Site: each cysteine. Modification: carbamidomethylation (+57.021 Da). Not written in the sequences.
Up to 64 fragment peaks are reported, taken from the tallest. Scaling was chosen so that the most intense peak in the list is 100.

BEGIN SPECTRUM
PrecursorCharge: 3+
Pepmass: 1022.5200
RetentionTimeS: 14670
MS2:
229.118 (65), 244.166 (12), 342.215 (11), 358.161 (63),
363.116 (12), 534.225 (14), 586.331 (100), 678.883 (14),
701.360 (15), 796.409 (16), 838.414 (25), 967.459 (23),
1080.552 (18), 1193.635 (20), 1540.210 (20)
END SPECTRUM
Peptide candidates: {"VEEVEDAISQTSQTLQLLIEHDPVSQR at M+1": "75%"}
Annotation:
586.331	y5
701.360	y6
838.414	y7
967.459	y8
1080.552	y9
1193.635	y10
229.118	b2
358.161	b3

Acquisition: Sample organism: Homo sapiens. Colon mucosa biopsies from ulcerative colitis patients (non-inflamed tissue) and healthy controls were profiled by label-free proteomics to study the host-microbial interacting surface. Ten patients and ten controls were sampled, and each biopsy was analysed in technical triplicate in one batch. Enzyme used for proteolysis: trypsin. Peptides were fragmented with HCD.